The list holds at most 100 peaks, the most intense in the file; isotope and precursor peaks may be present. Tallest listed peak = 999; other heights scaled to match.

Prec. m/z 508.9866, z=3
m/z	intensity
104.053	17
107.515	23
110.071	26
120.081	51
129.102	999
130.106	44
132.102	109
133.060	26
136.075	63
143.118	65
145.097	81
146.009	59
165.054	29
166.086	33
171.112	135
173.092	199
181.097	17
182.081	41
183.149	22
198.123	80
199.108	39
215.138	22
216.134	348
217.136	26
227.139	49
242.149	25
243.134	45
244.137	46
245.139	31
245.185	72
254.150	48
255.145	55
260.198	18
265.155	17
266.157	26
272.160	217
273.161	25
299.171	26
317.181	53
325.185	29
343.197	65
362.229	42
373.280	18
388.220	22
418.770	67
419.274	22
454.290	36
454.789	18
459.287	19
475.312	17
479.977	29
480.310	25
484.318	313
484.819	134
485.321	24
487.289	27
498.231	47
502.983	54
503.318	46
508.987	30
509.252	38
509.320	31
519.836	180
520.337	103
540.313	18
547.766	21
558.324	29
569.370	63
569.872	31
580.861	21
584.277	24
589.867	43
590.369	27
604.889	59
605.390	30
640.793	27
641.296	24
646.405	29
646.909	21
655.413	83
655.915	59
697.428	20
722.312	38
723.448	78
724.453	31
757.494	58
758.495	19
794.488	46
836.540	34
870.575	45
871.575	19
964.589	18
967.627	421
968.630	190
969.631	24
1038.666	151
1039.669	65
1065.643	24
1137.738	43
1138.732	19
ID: SKTAVAPIERVKLL (99%)
Formula: C69H125N19O19; Calculated mass: 1523.9399 Da; Precursor mass error: -1.3 ppm; Share of listed intensity explained: 65%; Cleavages seen: 11 of 13; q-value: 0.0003; Measured neutral mass: 1523.938 Da; Specificity: one end was not made by the enzyme; Order taken from the database: E9-V11
Matched peaks: y1 = 132.102, y2 = 245.185, y3 = 373.280, y6 = 757.494, y7 = 870.575, y8 = 967.627, y8^2 = 484.318, y9 = 1038.666, y9^2 = 519.836, y10 = 1137.738, y10^2 = 569.370, y11^2 = 604.889, y12^2 = 655.413, y13^3 = 479.977, b2 = 216.134, b3 = 317.181, b4 = 388.220, b5 = 487.289, b6 = 558.324, b13^2 = 697.428, y8-H2O^2 = 475.312, y12-H2O^2 = 646.405, b2-H2O = 198.123, b2-NH3 = 199.108, b3-H2O = 299.171, b6-H2O = 540.313, precursor-H2O^3 = 502.983, precursor^3 = 508.987, int AV-CO = 143.118, int TA-CO = 145.097, int AV = 171.112, int TA = 173.092, int IE-CO = 215.138, int AVA = 242.149, int IE = 243.134, int TAV-H2O = 254.150, int TAV = 272.160, int TAVA = 343.197, int PIERVK = 723.448, b2 isotope = 217.136, int TAV isotope = 273.161, y13^3 isotope = 480.310, y8^2 isotope = 484.819, y8^2 2nd isotope = 485.321, precursor-H2O^3 isotope = 503.318, precursor^3 isotope = 509.320, y9^2 isotope = 520.337, y10^2 isotope = 569.872, y11^2 isotope = 605.390, y12-H2O^2 isotope = 646.909, y12^2 isotope = 655.915, int PIERVK isotope = 724.453, y6 isotope = 758.495, y7 isotope = 871.575, y8 isotope = 968.630, y8 2nd isotope = 969.631, y9 isotope = 1039.669, y10 isotope = 1138.732

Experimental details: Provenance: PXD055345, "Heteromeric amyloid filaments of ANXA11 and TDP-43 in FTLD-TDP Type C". Sample from Homo sapiens. Conditions of this sample: material: prefrontal cortex, sarkosyl-insoluble filament extract; clinical group: FTLD-TDP type C; extract: sarkosyl-insoluble, chymotrypsin digest; fraction: 1. Proteolysis was carried out with chymotrypsin. Fragmentation by HCD; spectra measured on Q Exactive Plus.